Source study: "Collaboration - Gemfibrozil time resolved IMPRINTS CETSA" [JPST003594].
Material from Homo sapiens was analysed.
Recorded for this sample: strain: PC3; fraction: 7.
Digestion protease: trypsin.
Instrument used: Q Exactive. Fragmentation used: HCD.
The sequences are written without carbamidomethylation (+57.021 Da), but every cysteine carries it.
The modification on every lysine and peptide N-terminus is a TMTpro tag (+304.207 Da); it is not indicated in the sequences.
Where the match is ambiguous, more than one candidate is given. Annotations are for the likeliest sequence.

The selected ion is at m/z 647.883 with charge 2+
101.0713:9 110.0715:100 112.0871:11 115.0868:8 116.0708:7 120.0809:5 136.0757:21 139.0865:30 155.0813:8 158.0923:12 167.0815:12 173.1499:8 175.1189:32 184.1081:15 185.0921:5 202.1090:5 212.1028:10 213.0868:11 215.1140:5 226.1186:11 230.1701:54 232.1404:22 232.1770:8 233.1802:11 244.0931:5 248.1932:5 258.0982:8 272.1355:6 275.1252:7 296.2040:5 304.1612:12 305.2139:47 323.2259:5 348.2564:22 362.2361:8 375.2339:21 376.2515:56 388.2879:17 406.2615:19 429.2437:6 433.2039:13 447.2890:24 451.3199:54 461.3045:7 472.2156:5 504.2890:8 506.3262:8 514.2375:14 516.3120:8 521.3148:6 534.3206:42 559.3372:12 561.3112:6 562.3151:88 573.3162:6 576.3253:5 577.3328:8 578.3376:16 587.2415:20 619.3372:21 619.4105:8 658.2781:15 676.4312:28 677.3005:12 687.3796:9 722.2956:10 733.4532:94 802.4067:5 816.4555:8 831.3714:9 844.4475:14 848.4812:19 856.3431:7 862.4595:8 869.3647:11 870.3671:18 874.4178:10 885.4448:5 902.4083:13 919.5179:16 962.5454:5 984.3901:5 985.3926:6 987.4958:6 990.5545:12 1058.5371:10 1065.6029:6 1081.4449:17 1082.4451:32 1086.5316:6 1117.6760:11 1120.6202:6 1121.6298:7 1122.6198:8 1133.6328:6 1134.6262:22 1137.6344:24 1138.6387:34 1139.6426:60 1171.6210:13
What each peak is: 733.45 = y4, 562.32 = b3, 376.25 = b1, 451.32 = y1, 305.21 = intact tag, 534.32 = a3, 676.43 = y3, 447.29 = b2, 348.26 = a1, 619.34 = b4, 848.48 = y5, 919.52 = y6, 844.45 = b6, 101.07 = Imm-Q, 816.46 = a6, 244.09 = ADG internal
Top hit: AADGPQK (high)
Formula: C44[13C]14H97N11[15N]4O17
Observed mass: 1293.751 Da